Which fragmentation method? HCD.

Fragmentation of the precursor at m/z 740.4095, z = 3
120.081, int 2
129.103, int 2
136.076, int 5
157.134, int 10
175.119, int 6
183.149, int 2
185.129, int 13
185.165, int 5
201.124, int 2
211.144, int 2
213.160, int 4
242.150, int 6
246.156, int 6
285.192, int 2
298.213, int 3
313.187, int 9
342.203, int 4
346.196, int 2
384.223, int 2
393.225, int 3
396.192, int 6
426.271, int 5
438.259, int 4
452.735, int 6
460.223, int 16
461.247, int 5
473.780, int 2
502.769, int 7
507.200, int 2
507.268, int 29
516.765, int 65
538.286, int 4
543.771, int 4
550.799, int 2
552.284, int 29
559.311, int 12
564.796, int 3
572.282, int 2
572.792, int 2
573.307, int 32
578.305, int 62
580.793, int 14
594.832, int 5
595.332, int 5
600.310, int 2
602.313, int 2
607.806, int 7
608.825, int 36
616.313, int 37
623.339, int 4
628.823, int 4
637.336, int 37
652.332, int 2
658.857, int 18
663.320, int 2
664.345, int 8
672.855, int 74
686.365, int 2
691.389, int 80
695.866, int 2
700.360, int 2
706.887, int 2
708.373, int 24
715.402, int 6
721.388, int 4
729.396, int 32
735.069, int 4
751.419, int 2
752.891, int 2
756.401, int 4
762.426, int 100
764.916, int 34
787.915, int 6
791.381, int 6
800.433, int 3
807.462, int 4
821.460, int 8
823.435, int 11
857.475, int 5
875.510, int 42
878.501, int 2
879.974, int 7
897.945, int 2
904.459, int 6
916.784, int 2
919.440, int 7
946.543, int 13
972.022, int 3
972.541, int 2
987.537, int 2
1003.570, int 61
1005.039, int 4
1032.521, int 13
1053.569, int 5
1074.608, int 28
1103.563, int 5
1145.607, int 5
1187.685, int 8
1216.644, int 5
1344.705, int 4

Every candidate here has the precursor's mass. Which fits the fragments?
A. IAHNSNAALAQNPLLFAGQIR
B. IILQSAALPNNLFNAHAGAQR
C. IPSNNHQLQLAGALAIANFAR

IPSNNHQLQLAGALAIANFAR, option C. Number of matched b and y ions: 7 for A, 2 for B and 36 for C.

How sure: 99%
Fragment matches:
175.12,y1+
246.16,y2+
393.23,y3+
507.27,y4+
578.31,y5+
691.39,y6+
346.20,y6++
762.43,y7+
875.51,y8+
438.26,y8++
946.54,y9+
473.78,y9++
1003.57,y10+
1074.61,y11+
1187.69,y12+
1005.04,y19++
1053.57,y20++
211.14,b2+
663.32,b6+
791.38,b7+
396.19,b7++
904.46,b8+
452.74,b8++
1032.52,b9+
516.77,b9++
1145.61,b10+
573.31,b10++
1216.64,b11+
608.83,b11++
637.34,b12++
1344.71,b13+
672.86,b13++
729.40,b14++
764.92,b15++
821.46,b16++
987.54,b19++
564.80,b10-NH3++
600.31,b11-NH3++
628.82,b12-NH3++
664.35,b13-NH3++
756.40,b15-NH3++
183.15,a2+
157.13,int. LA-CO
185.13,int. LA
242.15,int. QL
298.21,int. LAI
313.19,int. QLA
426.27,int. LQLA
120.08,imm. F